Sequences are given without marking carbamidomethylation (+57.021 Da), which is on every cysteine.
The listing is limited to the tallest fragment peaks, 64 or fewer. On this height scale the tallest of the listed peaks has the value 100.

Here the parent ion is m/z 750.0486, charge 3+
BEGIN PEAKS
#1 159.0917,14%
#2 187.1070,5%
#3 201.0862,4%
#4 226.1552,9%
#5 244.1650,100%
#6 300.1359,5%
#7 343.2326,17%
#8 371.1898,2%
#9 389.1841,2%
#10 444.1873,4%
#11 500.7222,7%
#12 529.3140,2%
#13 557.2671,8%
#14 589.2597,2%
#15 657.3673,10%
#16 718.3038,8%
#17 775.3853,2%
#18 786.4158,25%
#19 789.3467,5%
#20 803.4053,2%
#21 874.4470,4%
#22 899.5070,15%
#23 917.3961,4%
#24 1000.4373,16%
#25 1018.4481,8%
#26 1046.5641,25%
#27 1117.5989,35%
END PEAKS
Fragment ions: {"y2 +PK": 244.1650, "y3 +V": 343.2326, "y4 +W": 529.3140, "y5 +Q": 657.3673, "y6 +E": 786.4158, "y7 +L": 899.5070, "y8 +F": 1046.5641, "y9 +A": 1117.5989, "b2 +VS": 187.1070, "b4 +MA": 389.1841, "b6 +EA": 589.2597, "b7 +E": 718.3038, "b8 +A": 789.3467, "b9 +Q": 917.3961, "b10 +T": 1018.4481, "y2-H2O": 226.1552, "b3-H2O": 300.1359, "b10-H2O": 1000.4373, "internal AE": 201.0862, "internal LEQ": 371.1898, "internal EQW": 444.1873, "internal LEQW": 557.2671, "Imm-W": 159.0917}
Candidate: VSMAEAEAQTIAFLEQWVPK (high)
PTMs: none
Molecular formula: C102H158N24O31S
Monoisotopic mass: 2247.1246 Da
Share of listed intensity explained: 96%
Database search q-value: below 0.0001
From protein: Oligoribonuclease (orn, Q88DC5)
Position in protein: 79-98
Order taken from the database: V1-S2, M3-A4, E5-A6, P19-K20

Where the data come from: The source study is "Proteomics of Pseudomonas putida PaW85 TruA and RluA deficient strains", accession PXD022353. Sample source (organism): Pseudomonas putida KT2440. Recorded for this sample: strain: PaW85 (KT2440 isogenic); material: whole cells; genotype: wild type; medium: M9 glucose + casamino acids; time: mid-log phase. The protease used was trypsin. Spectra from LTQ Orbitrap XL.